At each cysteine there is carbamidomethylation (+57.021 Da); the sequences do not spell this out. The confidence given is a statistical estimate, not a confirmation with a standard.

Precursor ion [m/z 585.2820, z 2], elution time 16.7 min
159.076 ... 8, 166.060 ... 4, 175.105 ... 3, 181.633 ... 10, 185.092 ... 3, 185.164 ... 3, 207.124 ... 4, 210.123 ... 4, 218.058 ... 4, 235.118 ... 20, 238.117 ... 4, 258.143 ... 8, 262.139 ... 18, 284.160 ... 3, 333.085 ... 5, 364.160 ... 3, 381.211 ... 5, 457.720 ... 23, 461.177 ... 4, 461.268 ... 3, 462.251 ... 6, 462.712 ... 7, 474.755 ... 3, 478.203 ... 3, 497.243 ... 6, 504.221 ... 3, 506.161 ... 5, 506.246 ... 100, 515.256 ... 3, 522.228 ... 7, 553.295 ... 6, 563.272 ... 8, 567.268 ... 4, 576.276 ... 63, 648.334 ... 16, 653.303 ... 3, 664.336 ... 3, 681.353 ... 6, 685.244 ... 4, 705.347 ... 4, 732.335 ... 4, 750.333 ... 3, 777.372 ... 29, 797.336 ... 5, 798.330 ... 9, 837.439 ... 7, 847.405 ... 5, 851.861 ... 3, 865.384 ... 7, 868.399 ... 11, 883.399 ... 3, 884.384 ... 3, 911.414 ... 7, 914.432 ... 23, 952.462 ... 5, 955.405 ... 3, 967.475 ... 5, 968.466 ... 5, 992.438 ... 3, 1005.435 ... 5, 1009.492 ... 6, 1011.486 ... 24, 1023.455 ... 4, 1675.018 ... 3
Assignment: GTPHEWSIDK, 0.99
Modifications: none
Intensity explained: 63%
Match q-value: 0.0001
Source protein: Actin cytoskeleton-regulatory complex protein SLA1 (SLA1, P32790)
Species: Saccharomyces cerevisiae
Measured neutral mass: 1168.549 Da
Order not shown by the fragments: G1-T2, S7-I8
Annotated peaks:
159.076 ... 8 <b2>, 166.060 ... 4 <?>, 175.105 ... 3 <?>, 181.633 ... 10 <?>, 185.092 ... 3 <?>, 185.164 ... 3 <?>, 207.124 ... 4 <int PH-28>, 210.123 ... 4 <?>, 218.058 ... 4 <?>, 235.118 ... 20 <int PH>, 238.117 ... 4 <b3-18>, 258.143 ... 8 <?>, 262.139 ... 18 <y2>, 284.160 ... 3 <?>, 333.085 ... 5 <?>, 364.160 ... 3 <int PHE>, 381.211 ... 5 <?>, 457.720 ... 23 <y7^2>, 461.177 ... 4 <?>, 461.268 ... 3 <?>, 462.251 ... 6 <y4>, 462.712 ... 7 <?>, 474.755 ... 3 <?>, 478.203 ... 3 <?>, 497.243 ... 6 <y8-18^2>, 504.221 ... 3 <b5-18>, 506.161 ... 5 <?>, 506.246 ... 100 <y8^2>, 515.256 ... 3 <?>, 522.228 ... 7 <b5>, 553.295 ... 6 <?>, 563.272 ... 8 <?>, 567.268 ... 4 <?>, 576.276 ... 63 <parent-18^2>, 648.334 ... 16 <y5>, 653.303 ... 3 <?>, 664.336 ... 3 <?>, 681.353 ... 6 <?>, 685.244 ... 4 <?>, 705.347 ... 4 <?>, 732.335 ... 4 <?>, 750.333 ... 3 <?>, 777.372 ... 29 <y6>, 797.336 ... 5 <?>, 798.330 ... 9 <?>, 837.439 ... 7 <?>, 847.405 ... 5 <?>, 851.861 ... 3 <?>, 865.384 ... 7 <?>, 868.399 ... 11 <?>, 883.399 ... 3 <?>, 884.384 ... 3 <?>, 911.414 ... 7 <?>, 914.432 ... 23 <y7>, 952.462 ... 5 <?>, 955.405 ... 3 <?>, 967.475 ... 5 <?>, 968.466 ... 5 <?>, 992.438 ... 3 <?>, 1005.435 ... 5 <b9-18>, 1009.492 ... 6 <?>, 1011.486 ... 24 <y8>, 1023.455 ... 4 <b9>, 1675.018 ... 3 <?>
Probable second peptide in the scan: CGDGVQATSFK, 2+, precursor 585.26. Ions: 218.058 = b2, 333.085 = b3, 381.211 = y3, 553.295 = y5, 681.353 = y6, 837.439 = y8, 1009.492 = y10

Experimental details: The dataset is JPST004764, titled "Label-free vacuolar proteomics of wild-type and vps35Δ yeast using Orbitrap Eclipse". The origin of the sample is Saccharomyces cerevisiae. Sample conditions: strain: BY4741; material: isolated vacuoles; genotype: vps35 deletion; time: stationary phase. The digestion used trypsin. Peptides were fragmented with HCD and the spectra were recorded on Orbitrap Eclipse.